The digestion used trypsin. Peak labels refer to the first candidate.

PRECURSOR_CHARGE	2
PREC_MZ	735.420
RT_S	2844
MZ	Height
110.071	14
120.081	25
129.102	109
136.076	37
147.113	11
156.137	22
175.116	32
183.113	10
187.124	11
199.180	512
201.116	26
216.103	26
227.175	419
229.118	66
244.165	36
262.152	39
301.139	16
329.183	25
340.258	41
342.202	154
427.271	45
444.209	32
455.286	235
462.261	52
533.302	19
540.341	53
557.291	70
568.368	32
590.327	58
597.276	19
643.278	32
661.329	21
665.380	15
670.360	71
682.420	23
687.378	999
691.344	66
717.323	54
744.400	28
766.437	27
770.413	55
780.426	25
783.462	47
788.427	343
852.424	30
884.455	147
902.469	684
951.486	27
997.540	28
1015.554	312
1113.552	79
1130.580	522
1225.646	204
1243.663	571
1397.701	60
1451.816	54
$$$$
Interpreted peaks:
175.116  y1
199.180  a2
227.175  b2
229.118  LD internal
262.152  y2
329.183  LNT internal
340.258  b3
342.202  ILD internal
444.209  DLNT internal
455.286  b4
533.302  y5
568.368  b5
590.327  y6
665.380  b6-NH3
682.420  b6
687.378  y7
766.437  b7-NH3
770.413  y8-H2O
783.462  b7
788.427  y8
884.455  y9-H2O
902.469  y9
997.540  y10-H2O
1015.554  y10
1113.552  y11-NH3
1130.580  y11
1225.646  y12-H2O
1243.663  y12
Potential peptides:
- LILDLNTPGASISR [99%]
Modifications: none; Calculated mass: 1468.8249 Da; Share of listed intensity explained: 84%; Bond coverage: 10 of 13; Observed mass: 1468.825 Da; Cleavage: one end was not made by the enzyme